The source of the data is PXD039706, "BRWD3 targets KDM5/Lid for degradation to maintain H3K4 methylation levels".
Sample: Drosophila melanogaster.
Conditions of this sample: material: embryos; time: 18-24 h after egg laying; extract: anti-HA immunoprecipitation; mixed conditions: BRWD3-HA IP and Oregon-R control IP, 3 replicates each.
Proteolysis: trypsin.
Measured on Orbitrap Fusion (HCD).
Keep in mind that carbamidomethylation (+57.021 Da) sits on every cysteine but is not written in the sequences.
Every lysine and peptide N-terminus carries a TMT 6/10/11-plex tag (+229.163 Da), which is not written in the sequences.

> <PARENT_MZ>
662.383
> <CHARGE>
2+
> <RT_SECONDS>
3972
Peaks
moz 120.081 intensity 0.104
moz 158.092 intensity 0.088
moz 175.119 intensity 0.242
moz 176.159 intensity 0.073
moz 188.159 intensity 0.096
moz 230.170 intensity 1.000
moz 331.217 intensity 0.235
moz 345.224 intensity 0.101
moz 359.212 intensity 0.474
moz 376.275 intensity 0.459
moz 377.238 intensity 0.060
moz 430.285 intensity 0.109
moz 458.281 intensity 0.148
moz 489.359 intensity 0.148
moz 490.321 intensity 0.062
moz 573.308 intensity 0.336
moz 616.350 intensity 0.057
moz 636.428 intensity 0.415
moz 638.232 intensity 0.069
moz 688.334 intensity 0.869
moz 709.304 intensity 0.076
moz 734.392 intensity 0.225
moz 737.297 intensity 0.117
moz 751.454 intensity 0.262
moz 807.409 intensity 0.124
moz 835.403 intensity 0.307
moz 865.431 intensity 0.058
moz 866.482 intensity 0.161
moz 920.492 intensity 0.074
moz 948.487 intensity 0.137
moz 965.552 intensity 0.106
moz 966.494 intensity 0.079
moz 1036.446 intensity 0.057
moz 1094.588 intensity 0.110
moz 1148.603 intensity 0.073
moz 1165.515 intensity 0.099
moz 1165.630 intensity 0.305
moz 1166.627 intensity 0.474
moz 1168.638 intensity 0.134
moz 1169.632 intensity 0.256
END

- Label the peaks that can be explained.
  immonium F = 120.081, tag ion = 230.170, a1 = 331.217, b1 = 359.212, y1 = 376.275, a2 = 430.285, b2 = 458.281, y2 = 489.359, b3 = 573.308, y3 = 636.428, b4 = 688.334, y4 = 751.454, a5 = 807.409, b5 = 835.403, y5 = 866.482, a6 = 920.492, b6 = 948.487, y6 = 965.552

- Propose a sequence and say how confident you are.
  EVDDFLK (near certain, 99%)

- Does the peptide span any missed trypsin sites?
  None.

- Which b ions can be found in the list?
  b1, b2, b3, b4, b5 and b6.

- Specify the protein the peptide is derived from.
  Protein disulfide-isomerase (Q9TWZ1), residues 459 to 465; it is shared, with other genes numbering 1.